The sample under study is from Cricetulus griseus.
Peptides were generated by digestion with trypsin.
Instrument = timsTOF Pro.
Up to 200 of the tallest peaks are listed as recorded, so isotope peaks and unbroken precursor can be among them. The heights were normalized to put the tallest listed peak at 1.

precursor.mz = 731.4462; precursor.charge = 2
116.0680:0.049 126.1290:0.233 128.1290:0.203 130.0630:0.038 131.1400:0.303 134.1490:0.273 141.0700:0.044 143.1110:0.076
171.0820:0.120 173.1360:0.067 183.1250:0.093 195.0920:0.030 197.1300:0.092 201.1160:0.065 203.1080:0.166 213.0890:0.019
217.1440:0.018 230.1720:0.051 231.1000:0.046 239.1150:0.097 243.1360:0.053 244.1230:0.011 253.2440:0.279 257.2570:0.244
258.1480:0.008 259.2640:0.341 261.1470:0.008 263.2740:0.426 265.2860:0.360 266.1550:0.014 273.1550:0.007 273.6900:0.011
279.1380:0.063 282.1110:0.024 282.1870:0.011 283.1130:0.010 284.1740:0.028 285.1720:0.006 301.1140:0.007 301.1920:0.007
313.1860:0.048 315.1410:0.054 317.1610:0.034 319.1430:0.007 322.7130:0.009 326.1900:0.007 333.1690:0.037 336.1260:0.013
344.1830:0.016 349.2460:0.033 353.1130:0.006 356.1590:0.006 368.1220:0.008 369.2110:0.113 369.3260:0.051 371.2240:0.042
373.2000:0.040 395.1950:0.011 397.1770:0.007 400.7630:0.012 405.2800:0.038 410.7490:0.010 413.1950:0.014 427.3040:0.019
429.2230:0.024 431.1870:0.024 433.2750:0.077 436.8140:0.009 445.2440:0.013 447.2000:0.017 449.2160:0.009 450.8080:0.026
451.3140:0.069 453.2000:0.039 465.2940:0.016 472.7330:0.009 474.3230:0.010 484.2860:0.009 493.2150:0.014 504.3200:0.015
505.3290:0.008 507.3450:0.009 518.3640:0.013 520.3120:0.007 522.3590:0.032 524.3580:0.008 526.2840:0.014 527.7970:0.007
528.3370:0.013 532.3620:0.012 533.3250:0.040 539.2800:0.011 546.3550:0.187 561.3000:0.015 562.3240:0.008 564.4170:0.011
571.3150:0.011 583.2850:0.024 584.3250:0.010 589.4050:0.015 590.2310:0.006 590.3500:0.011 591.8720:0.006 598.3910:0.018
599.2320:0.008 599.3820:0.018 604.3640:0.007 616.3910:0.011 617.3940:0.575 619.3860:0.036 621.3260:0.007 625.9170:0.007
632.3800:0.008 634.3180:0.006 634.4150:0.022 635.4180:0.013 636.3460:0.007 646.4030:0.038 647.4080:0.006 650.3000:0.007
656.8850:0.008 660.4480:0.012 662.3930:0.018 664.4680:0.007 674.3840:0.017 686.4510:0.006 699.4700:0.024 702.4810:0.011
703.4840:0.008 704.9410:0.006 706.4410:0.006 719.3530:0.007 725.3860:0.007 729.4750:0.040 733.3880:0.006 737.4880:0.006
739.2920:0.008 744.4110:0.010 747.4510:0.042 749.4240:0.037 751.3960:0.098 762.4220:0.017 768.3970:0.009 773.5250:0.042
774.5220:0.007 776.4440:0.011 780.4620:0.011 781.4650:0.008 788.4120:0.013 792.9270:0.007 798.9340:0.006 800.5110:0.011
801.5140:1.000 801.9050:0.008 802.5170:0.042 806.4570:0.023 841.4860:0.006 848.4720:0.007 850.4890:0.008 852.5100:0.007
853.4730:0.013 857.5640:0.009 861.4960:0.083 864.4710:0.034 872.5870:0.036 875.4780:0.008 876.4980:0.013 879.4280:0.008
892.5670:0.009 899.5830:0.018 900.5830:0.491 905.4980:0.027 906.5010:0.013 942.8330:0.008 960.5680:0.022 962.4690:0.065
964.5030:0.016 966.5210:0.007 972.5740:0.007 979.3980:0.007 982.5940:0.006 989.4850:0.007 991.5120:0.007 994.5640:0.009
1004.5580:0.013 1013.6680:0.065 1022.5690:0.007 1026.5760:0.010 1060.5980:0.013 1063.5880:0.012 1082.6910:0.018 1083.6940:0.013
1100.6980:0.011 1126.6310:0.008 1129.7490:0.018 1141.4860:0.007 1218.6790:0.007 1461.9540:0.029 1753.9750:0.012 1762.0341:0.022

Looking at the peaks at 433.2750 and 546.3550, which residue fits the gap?
Gap 113.0800: leucine or isoleucine (L/I), residue mass 113.0841.

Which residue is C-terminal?
Leucine or isoleucine, L/I.

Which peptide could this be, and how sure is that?
[TMTpro]-QIALAVLSTEL
Match confidence: 0.95
Could also be: n/a

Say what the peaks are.
mz,ion
261.1470,y2
433.2750,b1
546.3550,b2
617.3940,b3
801.5140,b5
900.5830,b6
1013.6680,b7
1100.6980,b8
243.1360,y2-H2O
344.1830,y3-H2O
599.3820,b3-H2O
1082.6910,b8-H2O
405.2800,a1
518.3640,a2
589.4050,a3
773.5250,a5
872.5870,a6
126.1290,reporter ion
128.1290,reporter ion
131.1400,reporter ion
134.1490,reporter ion
774.5220,a5 isotope
802.5170,b5 isotope
1083.6940,b8-H2O isotope

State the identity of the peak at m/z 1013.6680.
That's b7 at m/z 1013.6680, in other words the first 7 residues (QIALAVL), charge 1+.

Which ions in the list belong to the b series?
b1, b2, b3, b5, b6, b7 and b8.

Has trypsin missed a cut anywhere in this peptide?
No missed sites.

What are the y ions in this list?
y2.